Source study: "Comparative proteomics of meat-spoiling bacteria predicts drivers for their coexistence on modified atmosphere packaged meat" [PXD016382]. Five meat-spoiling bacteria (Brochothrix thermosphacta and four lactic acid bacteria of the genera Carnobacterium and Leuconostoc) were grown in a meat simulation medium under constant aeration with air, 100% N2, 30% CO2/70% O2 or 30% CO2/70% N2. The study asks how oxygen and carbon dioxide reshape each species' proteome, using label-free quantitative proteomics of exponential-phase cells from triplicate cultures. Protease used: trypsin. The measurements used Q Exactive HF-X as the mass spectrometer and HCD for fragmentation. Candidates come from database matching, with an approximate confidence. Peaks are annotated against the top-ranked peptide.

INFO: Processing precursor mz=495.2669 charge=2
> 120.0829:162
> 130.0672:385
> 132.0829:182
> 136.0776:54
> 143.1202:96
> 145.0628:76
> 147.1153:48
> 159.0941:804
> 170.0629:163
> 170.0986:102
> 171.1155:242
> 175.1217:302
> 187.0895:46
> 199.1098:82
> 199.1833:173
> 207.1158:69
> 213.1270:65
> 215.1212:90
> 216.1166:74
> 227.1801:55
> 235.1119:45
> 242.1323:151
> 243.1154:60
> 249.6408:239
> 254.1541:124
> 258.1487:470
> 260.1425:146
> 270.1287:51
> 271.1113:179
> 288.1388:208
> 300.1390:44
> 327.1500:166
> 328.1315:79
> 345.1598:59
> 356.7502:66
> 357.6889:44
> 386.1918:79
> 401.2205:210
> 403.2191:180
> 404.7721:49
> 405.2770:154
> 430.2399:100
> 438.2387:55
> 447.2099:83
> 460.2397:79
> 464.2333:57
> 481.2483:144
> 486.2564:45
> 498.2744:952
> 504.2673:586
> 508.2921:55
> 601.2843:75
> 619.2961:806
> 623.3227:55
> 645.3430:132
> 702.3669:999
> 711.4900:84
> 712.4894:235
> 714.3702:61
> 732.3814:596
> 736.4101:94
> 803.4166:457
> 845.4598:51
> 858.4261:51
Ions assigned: b2 145.0628, y1 175.1217, b3 258.1487, y6-H2O++ 357.6889, y3-NH3 386.1918, y3 403.2191, y4-H2O 486.2564, y4 504.2673, y5-H2O 601.2843, y5 619.2961, y6-H2O 714.3702, y6 732.3814, y7 845.4598
Proposed peptide: SGLLDTPMR (very strong)
PTMs: none; Molecular formula: C41H72N12O14S; Bonds covered: 6 of 8; Protein: GTP cyclohydrolase 1 (folE, A0A1D2KB87); Species: Brochothrix thermosphacta; Observed mass: 988.519 Da
Probably co-isolated: WTGFPPER, 2+, precursor 495.25. Ions: b2 288.1388, b3 345.1598, y3 401.2205, y4 498.2744, y5 645.3430, y6 702.3669, y7 803.4166